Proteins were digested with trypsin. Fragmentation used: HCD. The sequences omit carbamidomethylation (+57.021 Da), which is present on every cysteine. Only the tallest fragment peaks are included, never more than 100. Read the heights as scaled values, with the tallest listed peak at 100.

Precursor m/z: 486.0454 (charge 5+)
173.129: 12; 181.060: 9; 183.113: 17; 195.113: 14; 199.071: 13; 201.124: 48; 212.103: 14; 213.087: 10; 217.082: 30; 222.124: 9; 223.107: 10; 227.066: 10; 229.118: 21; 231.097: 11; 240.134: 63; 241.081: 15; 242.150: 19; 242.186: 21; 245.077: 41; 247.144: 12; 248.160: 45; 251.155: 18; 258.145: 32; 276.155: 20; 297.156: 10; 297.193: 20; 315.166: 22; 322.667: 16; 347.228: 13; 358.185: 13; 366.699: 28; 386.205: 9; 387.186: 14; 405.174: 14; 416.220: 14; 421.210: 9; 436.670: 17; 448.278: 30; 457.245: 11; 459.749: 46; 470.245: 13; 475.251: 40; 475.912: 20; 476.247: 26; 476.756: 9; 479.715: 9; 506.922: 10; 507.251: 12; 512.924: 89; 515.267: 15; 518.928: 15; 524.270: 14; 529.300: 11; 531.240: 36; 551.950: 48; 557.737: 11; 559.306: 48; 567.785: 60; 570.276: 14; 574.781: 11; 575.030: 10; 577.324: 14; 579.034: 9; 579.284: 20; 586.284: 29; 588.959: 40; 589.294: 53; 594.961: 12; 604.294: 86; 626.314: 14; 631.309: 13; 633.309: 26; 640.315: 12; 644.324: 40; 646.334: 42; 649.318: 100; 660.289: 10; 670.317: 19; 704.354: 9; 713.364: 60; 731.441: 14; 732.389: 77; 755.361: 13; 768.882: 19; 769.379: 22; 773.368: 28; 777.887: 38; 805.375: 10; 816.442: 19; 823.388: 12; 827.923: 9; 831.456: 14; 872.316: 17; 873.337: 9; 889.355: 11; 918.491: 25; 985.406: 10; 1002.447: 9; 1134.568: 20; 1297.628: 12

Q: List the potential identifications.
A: {"LKGTEDEVEKYSESVKEAQEK": "99%"}

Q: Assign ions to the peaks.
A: y11++ at 649.318, y5 at 604.294, y6 at 732.389, y10++ at 567.785, y12++ at 713.364, internal-EV-CO at 201.124, y14+++ at 551.950, y8++ at 459.749, internal-ED at 245.077, b6 at 644.324, y4 at 475.251, y13++ at 777.887, y2-H2O at 258.145, internal-SE at 217.082, y5-H2O at 586.284, b7 at 773.368, y6++ at 366.699, y12+++ M+1 at 476.247, y16+++ at 633.309, y8 at 918.491, y13-NH3++ at 769.379, internal-EV at 229.118, b2 at 242.186, y2 at 276.155, y10 at 1134.568, y12+++ at 475.912, y13-H2O++ at 768.882, b6++ at 322.667, y9-H2O++ at 515.267, y13+++ at 518.928, y9++ at 524.270, b7++ at 387.186, y7 at 831.456, b6-H2O at 626.314, b7-H2O at 755.361, y6-NH3++ at 358.185, internal-SE-H2O at 199.071, y11-H2O++ at 640.315, y11 at 1297.628, y15+++ at 594.961, y4-H2O at 457.245, b5 at 529.300, internal-TE at 231.097, internal-TE-H2O at 213.087, internal-ED-H2O at 227.066, y12-H2O++ at 704.354, y3-H2O at 386.205, internal-EKY at 421.210

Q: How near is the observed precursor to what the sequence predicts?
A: The calculated value is m/z 486.0445, and the resulting error is +1.9 ppm.

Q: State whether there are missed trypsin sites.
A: After K2, K10 and K16; 3 in total.